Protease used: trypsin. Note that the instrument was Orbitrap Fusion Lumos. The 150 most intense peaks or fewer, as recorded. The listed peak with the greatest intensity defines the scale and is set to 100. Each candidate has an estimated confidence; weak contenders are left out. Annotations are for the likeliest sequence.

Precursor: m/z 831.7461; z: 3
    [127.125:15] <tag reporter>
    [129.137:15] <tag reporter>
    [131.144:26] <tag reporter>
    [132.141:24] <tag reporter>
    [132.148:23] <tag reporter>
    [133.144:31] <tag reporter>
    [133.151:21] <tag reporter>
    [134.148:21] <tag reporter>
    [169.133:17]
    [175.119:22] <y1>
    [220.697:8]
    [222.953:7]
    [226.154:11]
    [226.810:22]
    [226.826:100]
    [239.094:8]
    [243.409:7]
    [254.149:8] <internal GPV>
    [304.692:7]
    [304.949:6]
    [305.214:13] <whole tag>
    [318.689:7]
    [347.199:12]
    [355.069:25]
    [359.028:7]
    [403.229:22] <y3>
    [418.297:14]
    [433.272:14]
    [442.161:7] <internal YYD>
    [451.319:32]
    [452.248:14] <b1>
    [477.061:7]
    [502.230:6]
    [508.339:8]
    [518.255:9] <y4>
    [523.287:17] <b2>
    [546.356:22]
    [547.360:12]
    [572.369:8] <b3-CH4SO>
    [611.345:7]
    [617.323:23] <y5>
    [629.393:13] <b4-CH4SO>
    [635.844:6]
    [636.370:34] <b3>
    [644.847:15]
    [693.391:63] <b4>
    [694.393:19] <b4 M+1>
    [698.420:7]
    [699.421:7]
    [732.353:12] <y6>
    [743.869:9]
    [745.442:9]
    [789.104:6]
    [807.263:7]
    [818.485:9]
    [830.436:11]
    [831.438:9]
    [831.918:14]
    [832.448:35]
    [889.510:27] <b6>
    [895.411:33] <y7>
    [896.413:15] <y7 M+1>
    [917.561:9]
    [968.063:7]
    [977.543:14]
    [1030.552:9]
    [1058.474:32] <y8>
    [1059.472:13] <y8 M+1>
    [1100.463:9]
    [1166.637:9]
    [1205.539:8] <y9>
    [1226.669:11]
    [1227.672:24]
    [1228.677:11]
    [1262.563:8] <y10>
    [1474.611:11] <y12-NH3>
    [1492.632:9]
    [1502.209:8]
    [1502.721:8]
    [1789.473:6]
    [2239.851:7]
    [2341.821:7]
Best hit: (+304.21)-M(+15.99)AIGPVIDNGFYYDVDLDR
Assignment confidence: near certain
Molecular formula: C106[13C]7H170N24[15N]2O35S | Mass error: -2.1 ppm | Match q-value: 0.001 | Observed mass: 2492.216 Da